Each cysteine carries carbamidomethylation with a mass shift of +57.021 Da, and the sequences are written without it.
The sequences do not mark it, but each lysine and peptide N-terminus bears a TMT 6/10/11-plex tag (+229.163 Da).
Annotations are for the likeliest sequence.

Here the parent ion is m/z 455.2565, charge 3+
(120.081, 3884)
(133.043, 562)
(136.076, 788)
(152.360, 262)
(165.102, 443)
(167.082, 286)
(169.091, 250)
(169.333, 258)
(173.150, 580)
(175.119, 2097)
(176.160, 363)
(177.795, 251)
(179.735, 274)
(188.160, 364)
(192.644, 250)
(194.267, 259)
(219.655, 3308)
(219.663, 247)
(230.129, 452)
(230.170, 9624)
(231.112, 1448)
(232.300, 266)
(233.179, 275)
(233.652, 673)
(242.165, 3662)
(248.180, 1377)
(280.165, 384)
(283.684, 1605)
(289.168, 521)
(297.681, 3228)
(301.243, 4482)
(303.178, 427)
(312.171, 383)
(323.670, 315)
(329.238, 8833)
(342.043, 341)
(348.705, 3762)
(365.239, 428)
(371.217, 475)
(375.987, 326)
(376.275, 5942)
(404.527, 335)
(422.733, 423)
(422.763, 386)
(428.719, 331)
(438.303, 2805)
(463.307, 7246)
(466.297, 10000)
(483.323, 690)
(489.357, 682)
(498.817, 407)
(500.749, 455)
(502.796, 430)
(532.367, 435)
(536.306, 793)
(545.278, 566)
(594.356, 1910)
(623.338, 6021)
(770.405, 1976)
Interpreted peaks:
376.275	y1
463.307	y2
623.338	y3
312.171	y3^2
770.405	y4
329.238	b1
466.297	b2
233.652	b2^2
594.356	b3
297.681	b3^2
371.217	b4^2
289.168	b3-17^2
301.243	a1
438.303	a2
120.081	Imm-F
133.043	Imm-C(cam)
230.170	cleaved tag
Potential peptides:
1. VHQFCSK 0.99
Theoretical neutral mass: 1362.7484 Da; Mass error: -0.5 ppm; Share of listed intensity explained: 69%; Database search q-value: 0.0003; Protein: Zinc finger MYM-type protein 2 (ZMYM2, Q9UBW7); Species: Homo sapiens; Order taken from the database: none

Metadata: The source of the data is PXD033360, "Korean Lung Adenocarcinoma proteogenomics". Organism(s): Homo sapiens. Conditions of this sample: material: lung tissue; clinical group: never-smoker lung adenocarcinoma without EGFR or ALK alteration; extract: tryptic peptides, high-pH reversed-phase fraction, global proteome; fraction: 12. The protein sample was treated with trypsin for digestion. Data were collected with HCD fragmentation on Q Exactive.